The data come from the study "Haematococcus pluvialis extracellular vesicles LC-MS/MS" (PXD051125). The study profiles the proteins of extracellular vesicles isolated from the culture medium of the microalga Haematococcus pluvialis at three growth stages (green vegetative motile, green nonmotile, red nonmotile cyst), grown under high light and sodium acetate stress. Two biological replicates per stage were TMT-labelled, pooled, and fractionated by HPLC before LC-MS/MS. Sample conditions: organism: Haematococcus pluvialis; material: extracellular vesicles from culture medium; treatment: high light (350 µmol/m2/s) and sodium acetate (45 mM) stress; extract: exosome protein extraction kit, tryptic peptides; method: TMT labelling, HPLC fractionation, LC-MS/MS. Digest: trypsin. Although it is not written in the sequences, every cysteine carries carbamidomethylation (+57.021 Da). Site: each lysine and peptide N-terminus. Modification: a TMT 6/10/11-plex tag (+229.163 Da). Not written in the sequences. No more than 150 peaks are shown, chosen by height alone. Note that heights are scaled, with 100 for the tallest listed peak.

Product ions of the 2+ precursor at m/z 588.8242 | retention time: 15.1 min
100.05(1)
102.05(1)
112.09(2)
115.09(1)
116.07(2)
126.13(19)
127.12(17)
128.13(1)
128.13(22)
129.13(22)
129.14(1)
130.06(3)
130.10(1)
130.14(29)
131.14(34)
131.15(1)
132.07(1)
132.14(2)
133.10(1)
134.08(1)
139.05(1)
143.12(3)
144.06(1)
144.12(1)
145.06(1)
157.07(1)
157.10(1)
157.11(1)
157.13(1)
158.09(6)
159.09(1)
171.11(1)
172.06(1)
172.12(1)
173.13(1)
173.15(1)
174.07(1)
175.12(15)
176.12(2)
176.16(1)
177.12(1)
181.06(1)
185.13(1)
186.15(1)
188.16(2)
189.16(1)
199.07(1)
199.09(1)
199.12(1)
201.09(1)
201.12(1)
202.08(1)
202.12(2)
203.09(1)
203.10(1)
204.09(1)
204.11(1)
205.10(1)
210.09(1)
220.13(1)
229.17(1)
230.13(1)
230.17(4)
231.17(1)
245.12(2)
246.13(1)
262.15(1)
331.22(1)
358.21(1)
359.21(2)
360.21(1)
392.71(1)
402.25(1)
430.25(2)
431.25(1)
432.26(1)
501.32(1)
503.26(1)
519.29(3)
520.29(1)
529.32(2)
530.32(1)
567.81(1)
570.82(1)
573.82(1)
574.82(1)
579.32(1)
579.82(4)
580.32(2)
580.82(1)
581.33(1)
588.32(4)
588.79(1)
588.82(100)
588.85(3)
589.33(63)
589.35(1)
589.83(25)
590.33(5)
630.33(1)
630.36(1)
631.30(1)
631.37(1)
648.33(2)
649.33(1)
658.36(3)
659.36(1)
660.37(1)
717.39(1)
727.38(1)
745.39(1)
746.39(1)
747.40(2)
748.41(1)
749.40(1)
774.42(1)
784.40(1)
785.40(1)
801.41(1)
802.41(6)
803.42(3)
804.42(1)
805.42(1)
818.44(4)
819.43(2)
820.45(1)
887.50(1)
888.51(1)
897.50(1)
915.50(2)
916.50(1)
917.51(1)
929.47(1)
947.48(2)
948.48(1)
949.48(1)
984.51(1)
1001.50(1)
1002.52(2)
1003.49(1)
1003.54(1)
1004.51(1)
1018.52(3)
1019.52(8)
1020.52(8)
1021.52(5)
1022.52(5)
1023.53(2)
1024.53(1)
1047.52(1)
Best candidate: EAVESGISR
ID confidence: high, 99%
Elemental formula: C46[13C]4H86N13[15N]O18; Mass error: -0.9 ppm; Matched intensity: 84%; Bonds covered: 8 of 8; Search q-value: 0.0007; Protein match: Uncharacterized protein (HaLaN_12032, A0A699ZJ58); Order taken from the database: none
Ions assigned:
m/z 588.82: precursor++
m/z 589.33: precursor++ isotope
m/z 131.14: reporter ion
m/z 130.14: reporter ion
m/z 589.83: precursor++ 2nd isotope
m/z 129.13: reporter ion
m/z 128.13: reporter ion
m/z 126.13: reporter ion
m/z 127.12: reporter ion
m/z 175.12: y1+
m/z 802.41: b6+
m/z 158.09: y1-NH3+
m/z 590.33: precursor++ 3rd isotope
m/z 230.17: tag ion
m/z 818.44: y8+
m/z 579.82: precursor-H2O++
m/z 658.36: b4+
m/z 519.29: y5+
m/z 803.42: b6+ isotope
m/z 143.12: int(AV-CO)
m/z 529.32: b3+
m/z 819.43: y8+ isotope
m/z 359.21: b1+
m/z 648.33: y6+
m/z 915.50: b7+
m/z 245.12: y2-NH3+
m/z 430.25: b2+
m/z 176.12: y1+ isotope
m/z 132.14: reporter ion isotope
m/z 112.09: imm. R-NH3
m/z 747.40: y7+
m/z 580.32: precursor-H2O++ isotope
m/z 745.39: b5+
m/z 659.36: b4+ isotope
m/z 331.22: a1+
m/z 916.50: b7+ isotope
m/z 171.11: int(AV)
m/z 784.40: b6-H2O+
m/z 201.12: int(IS)
m/z 748.41: y7+ isotope
m/z 520.29: y5+ isotope
m/z 159.09: y1-NH3+ isotope
m/z 887.50: a7+
m/z 804.42: b6+ 2nd isotope
m/z 501.32: a3+
m/z 801.41: y8-NH3+
m/z 530.32: b3+ isotope
m/z 917.51: b7+ 2nd isotope
m/z 580.82: precursor-H2O++ 2nd isotope
m/z 262.15: y2+
m/z 649.33: y6+ isotope
m/z 888.51: a7+ isotope
m/z 432.26: y4+
m/z 431.25: b2+ isotope
m/z 774.42: a6+
m/z 246.13: y2-NH3+ isotope
m/z 785.40: b6-H2O+ isotope
m/z 157.11: y1-H2O+
m/z 402.25: a2+
m/z 360.21: b1+ isotope
m/z 717.39: a5+
m/z 984.51: b8-H2O+
m/z 173.13: int(IS-CO)
m/z 144.12: int(AV-CO) isotope
m/z 145.06: int(SG)
m/z 746.39: b5+ isotope
m/z 630.36: a4+
m/z 129.14: reporter ion
m/z 102.05: imm. E
m/z 177.12: y1+ 2nd isotope
m/z 631.30: y6-NH3+
m/z 128.13: reporter ion
m/z 805.42: b6+ 3rd isotope
m/z 358.21: y3-NH3+
m/z 131.15: reporter ion
m/z 660.37: b4+ 2nd isotope
m/z 581.33: precursor-H2O++ 3rd isotope
m/z 727.38: b5-H2O+